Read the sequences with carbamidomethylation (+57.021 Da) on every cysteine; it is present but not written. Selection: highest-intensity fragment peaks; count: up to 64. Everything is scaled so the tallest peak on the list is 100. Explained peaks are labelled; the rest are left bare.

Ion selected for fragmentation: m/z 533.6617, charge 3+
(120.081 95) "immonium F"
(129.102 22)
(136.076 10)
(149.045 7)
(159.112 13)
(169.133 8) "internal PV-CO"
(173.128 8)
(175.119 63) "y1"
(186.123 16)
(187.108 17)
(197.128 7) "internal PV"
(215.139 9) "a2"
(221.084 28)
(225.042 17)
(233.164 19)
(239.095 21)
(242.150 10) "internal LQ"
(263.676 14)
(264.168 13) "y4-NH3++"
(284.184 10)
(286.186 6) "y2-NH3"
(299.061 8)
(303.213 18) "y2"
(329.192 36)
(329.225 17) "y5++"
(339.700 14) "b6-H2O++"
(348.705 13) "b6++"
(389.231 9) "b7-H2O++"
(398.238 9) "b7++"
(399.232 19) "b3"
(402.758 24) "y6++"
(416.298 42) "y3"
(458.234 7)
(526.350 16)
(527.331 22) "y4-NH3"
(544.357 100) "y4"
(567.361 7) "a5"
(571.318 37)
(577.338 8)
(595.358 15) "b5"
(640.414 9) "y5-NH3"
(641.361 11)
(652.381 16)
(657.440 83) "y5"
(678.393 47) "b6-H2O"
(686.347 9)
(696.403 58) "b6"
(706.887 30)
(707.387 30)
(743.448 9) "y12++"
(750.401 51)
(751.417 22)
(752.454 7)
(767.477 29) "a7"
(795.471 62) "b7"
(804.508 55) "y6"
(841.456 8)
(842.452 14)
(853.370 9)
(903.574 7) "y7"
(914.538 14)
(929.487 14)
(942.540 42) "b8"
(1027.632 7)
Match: IERPVTVFLQLKR, probability 0.99
Molecular formula: C74H127N21O18; Calculated mass: 1597.9668 Da; Mass error: -2.2 ppm; Bond coverage: 10 of 12; Protein: Nuclear factor NF-kappa-B p100 subunit (NFKB2, Q00653); Position in protein: 299-311; Organism: Homo sapiens; Neutral mass: 1597.963 Da; Residues the ladder does not order: E2-R3, P4-V5

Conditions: Species of origin: Homo sapiens. Proteins were digested with trypsin. Fragmentation: HCD.